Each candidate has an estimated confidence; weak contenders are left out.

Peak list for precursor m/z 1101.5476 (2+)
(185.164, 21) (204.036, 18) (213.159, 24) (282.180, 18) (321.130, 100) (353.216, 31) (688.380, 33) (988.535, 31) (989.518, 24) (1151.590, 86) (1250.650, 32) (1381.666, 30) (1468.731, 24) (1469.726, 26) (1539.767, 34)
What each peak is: 185.164 = a2, 213.159 = b2, 282.180 = b3-H2O, 353.216 = b4-H2O, 688.380 = y6, 988.535 = y9, 1151.590 = y10, 1250.650 = y11, 1468.731 = y13, 1469.726 = y13 isotope, 1539.767 = y14
Match: IVSAYEASMVYSNVGELIEK [high, 90%]
Modified residues: none
Molecular formula: C98H156N22O33S
Monoisotopic mass: 2201.0926 Da
Error: -5.4 ppm
Intensity explained: 68%
Precursor neutral mass: 2201.081 Da
Order not fixed by the main ion series: I1-V2, S3-E6, S8-M9, S12-V14, G15-K20

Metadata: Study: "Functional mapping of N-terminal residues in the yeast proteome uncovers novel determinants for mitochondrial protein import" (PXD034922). Material from Saccharomyces cerevisiae was analysed. Recorded for this sample: strain: BY4741; material: cells; genotype: NAT3-protein A tagged; treatment: bait Nat3p (NatB); extract: IgG affinity purification of translating ribosomes (sel-TRAP). The proteins were cleaved with trypsin. Instrument and fragmentation method: Q Exactive, HCD.